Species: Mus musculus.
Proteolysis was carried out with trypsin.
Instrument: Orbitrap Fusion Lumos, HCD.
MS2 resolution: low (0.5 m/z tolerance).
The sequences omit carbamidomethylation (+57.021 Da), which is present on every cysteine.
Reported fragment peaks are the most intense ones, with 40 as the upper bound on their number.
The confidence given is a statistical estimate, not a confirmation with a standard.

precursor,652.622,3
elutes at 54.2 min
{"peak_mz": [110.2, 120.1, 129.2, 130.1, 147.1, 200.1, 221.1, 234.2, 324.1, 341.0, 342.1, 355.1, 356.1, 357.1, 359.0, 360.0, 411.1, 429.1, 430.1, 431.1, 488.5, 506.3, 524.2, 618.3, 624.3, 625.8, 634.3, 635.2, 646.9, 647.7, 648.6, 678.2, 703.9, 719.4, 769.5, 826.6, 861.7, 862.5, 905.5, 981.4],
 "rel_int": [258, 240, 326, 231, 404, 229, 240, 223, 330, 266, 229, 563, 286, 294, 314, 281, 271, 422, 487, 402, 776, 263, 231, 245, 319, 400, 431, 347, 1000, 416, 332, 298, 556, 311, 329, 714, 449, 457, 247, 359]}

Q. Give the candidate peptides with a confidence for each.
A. RAETFGGFDCHQMNASK (0.99)

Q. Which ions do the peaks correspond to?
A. y1 147.1; y2 234.2; y6 678.2; y8 2+ 488.5; b3 357.1; b7 719.4; b9 981.4; b12 2+ 703.9; b13 2+ 769.5; b14 2+ 826.6; b15 2+ 861.7; b16 2+ 905.5; a2 200.1; a1 or y1-H2O 129.2; p-H2O 3+ 646.9; H immonium 110.2; F immonium 120.1

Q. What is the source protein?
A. A-kinase anchor protein 13 (Akap13, E9Q394), residues 2428 to 2444.